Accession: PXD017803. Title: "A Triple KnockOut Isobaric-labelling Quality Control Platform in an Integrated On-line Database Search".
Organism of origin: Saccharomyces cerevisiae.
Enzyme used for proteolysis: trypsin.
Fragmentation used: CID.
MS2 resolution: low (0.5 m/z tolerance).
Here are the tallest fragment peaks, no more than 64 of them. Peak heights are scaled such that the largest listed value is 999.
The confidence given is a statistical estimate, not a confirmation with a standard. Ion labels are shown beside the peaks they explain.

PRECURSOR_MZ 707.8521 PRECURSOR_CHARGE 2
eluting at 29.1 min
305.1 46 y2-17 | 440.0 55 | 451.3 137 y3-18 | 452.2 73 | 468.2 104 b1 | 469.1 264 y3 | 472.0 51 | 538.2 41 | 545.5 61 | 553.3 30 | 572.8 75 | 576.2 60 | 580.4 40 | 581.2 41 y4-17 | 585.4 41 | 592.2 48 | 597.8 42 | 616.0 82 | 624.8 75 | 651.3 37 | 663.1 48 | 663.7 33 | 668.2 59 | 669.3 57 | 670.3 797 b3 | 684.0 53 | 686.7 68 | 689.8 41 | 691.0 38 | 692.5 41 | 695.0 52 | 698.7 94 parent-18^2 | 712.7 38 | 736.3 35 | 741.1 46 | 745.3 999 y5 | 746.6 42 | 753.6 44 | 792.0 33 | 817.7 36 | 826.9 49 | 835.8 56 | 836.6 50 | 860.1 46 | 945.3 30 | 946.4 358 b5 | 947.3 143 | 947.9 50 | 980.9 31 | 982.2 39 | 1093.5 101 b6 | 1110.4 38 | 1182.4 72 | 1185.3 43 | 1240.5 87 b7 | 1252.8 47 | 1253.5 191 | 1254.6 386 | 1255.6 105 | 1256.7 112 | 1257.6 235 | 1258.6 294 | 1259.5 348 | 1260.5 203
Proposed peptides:
1) [iTRAQ8plex]-YSDFEFFR - 99%
Mods: an iTRAQ 8-plex tag on the N-terminus
Elemental formula: C61[13C]7H91N14[15N]O18
Mass error: +1.7 ppm
Explained intensity: 42%
Bond coverage: 5 of 7
Organism: Saccharomyces cerevisiae
Precursor neutral mass: 1413.690 Da